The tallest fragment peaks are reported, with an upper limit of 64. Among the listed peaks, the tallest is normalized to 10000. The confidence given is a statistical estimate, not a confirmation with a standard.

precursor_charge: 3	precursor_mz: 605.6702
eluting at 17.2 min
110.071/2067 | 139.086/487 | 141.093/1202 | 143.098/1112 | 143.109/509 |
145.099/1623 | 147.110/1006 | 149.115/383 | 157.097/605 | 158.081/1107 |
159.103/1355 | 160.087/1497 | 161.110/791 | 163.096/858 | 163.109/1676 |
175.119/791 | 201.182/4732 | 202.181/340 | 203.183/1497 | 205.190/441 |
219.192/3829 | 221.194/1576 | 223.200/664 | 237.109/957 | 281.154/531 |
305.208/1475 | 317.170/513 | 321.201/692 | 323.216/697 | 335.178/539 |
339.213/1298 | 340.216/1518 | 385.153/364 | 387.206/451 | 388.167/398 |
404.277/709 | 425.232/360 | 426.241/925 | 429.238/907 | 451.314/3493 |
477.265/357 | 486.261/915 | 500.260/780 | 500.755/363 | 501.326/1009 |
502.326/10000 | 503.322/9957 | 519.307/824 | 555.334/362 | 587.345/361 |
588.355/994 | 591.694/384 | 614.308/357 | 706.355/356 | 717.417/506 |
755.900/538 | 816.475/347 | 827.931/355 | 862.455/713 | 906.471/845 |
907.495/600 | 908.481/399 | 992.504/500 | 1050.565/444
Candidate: (+304.21)-VN(+0.98)GTAGGHVEHK(+304.21)
Est. probability: 0.70
Peak annotations: 451.314 is y1+ +K(+304.21), 717.417 is y3+ +EH, 816.475 is y4+ +V, 477.265 is y5++ +H, 706.355 is y11++, 404.277 is b1+ +(+304.21)-V, 519.307 is b2+ +N(+0.98), 862.455 is b7+, 500.260 is b8++ +H, 614.308 is b10++ +VE, 1050.565 is y7-NH3+, 110.071 is Imm-H, 305.208 is whole tag

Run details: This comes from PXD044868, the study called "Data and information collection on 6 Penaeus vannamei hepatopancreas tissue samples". Organism(s): Penaeus vannamei. Experimental condition: material: hepatopancreas; treatment: white spot syndrome virus infection; time: 12 h post infection. The protease here was trypsin. Instrument of acquisition: Q Exactive HF.